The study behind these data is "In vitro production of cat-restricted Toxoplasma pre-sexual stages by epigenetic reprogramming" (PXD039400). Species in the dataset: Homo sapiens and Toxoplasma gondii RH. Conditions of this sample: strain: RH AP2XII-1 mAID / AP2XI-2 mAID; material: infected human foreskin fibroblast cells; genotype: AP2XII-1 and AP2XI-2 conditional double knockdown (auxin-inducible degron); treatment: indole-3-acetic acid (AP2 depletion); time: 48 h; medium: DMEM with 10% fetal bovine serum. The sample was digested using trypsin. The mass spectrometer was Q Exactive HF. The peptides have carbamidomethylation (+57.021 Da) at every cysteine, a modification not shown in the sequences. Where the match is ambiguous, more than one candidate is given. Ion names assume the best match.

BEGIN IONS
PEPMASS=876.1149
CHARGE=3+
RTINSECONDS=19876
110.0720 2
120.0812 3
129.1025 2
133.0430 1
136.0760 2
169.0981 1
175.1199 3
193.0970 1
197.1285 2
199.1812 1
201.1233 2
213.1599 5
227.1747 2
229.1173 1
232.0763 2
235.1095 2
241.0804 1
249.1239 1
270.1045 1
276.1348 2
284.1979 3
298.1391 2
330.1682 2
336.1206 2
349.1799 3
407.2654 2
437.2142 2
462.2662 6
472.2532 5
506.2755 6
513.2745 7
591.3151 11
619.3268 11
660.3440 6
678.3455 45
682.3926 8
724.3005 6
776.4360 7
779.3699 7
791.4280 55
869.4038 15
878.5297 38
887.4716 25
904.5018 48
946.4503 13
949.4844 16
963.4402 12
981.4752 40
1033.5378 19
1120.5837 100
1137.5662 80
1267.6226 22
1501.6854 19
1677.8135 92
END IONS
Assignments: 175.12: y1, 349.18: y3, 462.27: y4, 591.32: y5, 678.35: y6, 791.43: y7, 904.50: y8, 1033.54: y9, 1120.58: y10, 1677.81: y15, 213.16: b2, 284.20: b3, 949.48: b9, 660.34: y6-H2O, 887.47: y8-NH3, 169.10: PA internal, 199.18: LL-CO internal, 201.12: TV internal, 227.17: LL internal, 232.08: AC internal, 330.17: SEL internal, 506.28: PAVHT internal, 110.07: immonium H, 133.04: immonium C(cam)
Best match: VLACPAVHTPEMTVSELLSELSSR, probability 99%
Chemical formula: C112H188N30O38S2; Monoisotopic mass: 2625.3142 Da; Mass error: +3.3 ppm; Bond coverage: 12 of 23; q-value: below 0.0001; Neutral mass: 2625.323 Da; Order not shown by the fragments: V1-L2, C4-T9, P10-V14